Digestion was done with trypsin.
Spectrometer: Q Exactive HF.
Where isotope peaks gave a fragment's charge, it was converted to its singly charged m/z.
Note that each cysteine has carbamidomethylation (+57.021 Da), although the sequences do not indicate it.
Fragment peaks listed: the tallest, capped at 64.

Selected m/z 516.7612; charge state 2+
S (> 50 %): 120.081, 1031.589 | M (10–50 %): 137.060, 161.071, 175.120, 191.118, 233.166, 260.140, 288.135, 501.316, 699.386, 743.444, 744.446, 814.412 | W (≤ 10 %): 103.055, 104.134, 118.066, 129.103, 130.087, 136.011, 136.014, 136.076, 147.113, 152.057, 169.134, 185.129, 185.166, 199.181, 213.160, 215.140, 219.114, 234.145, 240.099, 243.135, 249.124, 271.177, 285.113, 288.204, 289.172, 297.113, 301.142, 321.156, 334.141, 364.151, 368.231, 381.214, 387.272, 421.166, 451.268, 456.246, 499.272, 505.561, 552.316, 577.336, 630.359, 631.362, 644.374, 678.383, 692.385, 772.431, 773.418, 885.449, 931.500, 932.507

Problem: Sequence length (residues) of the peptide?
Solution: It contains 8 residues.

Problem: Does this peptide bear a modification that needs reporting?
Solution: No, none.

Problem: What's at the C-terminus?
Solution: Arginine (R)

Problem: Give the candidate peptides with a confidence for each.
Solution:
1) FADFTIYR - 99%

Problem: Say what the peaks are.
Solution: 120.08 (imm(F)), 136.08 (imm(Y)), 175.12 (y1), 191.12 (a2), 219.11 (b2), 321.16 (y2-17), 334.14 (b3), 364.15 (int. DFT), 451.27 (y3), 552.32 (y4), 699.39 (y5), 814.41 (y6), 885.45 (y7)